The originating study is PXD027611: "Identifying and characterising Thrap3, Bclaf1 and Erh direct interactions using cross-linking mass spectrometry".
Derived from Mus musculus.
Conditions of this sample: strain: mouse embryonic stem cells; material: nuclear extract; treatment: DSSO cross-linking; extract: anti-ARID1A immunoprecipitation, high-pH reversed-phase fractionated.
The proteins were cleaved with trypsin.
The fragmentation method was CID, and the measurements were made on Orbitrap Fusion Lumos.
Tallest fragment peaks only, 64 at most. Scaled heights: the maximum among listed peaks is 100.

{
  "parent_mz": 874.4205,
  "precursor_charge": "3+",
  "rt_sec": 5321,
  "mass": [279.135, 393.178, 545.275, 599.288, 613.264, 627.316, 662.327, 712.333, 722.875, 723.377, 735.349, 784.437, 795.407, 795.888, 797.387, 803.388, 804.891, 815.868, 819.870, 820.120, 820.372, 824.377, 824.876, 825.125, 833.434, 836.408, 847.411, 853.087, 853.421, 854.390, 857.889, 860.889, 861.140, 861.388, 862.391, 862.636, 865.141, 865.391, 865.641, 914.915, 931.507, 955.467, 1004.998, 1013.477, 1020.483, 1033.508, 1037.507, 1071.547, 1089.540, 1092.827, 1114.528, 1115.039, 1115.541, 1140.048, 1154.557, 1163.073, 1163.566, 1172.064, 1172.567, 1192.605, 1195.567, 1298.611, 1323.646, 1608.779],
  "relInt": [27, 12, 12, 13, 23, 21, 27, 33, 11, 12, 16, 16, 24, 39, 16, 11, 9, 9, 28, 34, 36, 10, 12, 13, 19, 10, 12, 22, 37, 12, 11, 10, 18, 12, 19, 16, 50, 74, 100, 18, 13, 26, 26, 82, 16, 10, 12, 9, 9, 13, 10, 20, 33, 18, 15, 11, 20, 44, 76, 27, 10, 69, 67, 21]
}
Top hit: DVQSM[+15.9949]DELKDVYNHFLLYYGR (prob. 0.90)
Calculated monoisotopic mass: 2620.2268 Da
Mass error: +4.9 ppm
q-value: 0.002
From protein: Transcription elongation factor SPT6 (Supt6h, Q62383)
Species: Mus musculus
Peak identities:
parent-64^3+ 13C: 853.421
parent-64^3+: 853.087
y18^2+: 1140.048
y6: 784.437
y7: 931.507
y11^2+ 13C: 723.377
y11^2+: 722.875
b19^2+: 1195.567